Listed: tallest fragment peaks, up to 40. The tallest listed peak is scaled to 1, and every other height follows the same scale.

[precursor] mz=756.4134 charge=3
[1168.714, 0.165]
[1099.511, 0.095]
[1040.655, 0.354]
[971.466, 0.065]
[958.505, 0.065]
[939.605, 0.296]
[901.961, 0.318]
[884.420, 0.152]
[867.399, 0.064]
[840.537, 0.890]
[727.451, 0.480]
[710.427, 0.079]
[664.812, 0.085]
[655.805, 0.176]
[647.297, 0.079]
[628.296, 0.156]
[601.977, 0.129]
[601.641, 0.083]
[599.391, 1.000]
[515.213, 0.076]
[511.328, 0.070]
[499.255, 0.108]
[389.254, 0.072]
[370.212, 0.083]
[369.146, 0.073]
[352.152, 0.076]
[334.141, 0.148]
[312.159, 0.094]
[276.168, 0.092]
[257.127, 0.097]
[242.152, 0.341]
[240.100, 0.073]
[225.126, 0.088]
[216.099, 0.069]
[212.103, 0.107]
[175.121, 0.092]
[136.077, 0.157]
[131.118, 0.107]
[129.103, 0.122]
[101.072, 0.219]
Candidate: LQQEEQQSQQTVLQPLLTR
Estimated probability: 99%
PTMs: none
Calculated mass: 2266.1917 Da
Precursor error: +11.7 ppm
Share of listed intensity explained: 71%
Bond coverage: 14 of 18
Protein match: Molecular chaperone Skp (C3Y92_03375, A0A4P6HIT8)
Observed mass: 2266.218 Da
Residues the ladder does not order: L1-Q2, S8-Q9, P15-L16
Annotated peaks:
| m/z | ion |
|---|---|
| 599.39 | y_5 |
| 840.54 | y_7 |
| 727.45 | y_6 |
| 1040.66 | y_9 |
| 242.15 | b_2 |
| 939.61 | y_8 |
| 101.07 | immonium Q |
| 1168.71 | y_10 |
| 628.30 | b_5 |
| 884.42 | b_7 |
| 499.26 | b_4 |
| 257.13 | int. QQ |
| 1099.51 | b_9 |
| 276.17 | y_2 |
| 175.12 | y_1 |
| 225.13 | b_2-NH3 |
| 370.21 | b_3 |
| 710.43 | y_6-NH3 |
| 515.21 | int. QQEE |
| 389.25 | y_3 |
| 216.10 | int. QS |
| 867.40 | b_7-NH3 |

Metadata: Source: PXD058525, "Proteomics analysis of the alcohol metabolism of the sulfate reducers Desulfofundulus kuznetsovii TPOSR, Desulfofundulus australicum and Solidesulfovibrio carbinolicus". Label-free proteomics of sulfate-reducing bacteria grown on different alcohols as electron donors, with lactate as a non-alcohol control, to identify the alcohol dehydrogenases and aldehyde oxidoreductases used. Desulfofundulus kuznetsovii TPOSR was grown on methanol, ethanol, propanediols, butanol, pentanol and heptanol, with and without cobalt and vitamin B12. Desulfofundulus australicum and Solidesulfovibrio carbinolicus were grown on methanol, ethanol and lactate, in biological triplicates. Recorded for this sample: material: cells; genotype: wild type; treatment: electron donor: ethanol; dose: 20 mM; medium: sulfate basal medium with cobalt and vitamin B12; time: mid-exponential phase. Protein digestion was performed with trypsin. The instrument in this experiment was Orbitrap Exploris 480; ions were fragmented by HCD.